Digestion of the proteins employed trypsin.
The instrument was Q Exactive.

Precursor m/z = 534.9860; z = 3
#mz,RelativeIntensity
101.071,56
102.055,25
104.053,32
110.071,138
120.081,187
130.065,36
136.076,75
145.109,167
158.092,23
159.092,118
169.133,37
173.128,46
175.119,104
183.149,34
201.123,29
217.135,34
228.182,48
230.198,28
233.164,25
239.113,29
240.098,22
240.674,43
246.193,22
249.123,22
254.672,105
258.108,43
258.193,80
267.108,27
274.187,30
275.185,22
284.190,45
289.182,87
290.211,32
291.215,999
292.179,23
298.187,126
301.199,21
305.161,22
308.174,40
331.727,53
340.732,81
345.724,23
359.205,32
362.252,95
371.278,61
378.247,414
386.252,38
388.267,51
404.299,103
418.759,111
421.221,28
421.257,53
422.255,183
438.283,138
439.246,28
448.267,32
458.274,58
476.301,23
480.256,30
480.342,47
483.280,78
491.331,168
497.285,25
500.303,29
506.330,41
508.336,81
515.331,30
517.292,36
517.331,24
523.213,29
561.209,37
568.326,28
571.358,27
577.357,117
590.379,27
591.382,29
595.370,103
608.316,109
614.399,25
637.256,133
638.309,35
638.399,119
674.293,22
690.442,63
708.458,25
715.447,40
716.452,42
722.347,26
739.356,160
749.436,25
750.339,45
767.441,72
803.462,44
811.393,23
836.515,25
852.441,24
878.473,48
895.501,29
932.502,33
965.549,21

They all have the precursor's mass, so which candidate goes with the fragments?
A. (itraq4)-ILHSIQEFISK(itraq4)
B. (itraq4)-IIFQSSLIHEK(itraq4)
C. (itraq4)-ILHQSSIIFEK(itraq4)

A
Matched b and y ions per candidate: 17 for A, 3 for B and 5 for C.

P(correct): 99%
Matched peaks:
101.07 → Imm-Q
102.06 → Imm-E
110.07 → Imm-H
120.08 → Imm-F
145.11 → cleaved tag
173.13 → internal SI-CO
201.12 → internal SI
230.20 → a1
240.10 → internal QE-H2O
254.67 → b3++
258.11 → internal QE
258.19 → b1
274.19 → y1-NH3
289.18 → b4-H2O++
291.22 → y1
298.19 → b4++
345.72 → b5-H2O++
371.28 → b2
378.25 → y2
418.76 → b6++
439.25 → y6-H2O++
480.34 → a3
483.28 → b7++
491.33 → y3
508.34 → b3
577.36 → b4-H2O
595.37 → b4
638.40 → y4
690.44 → b5-H2O
708.46 → b5
749.44 → y5-H2O
767.44 → y5
836.52 → b6
878.47 → y6-NH3
895.50 → y6
965.55 → b7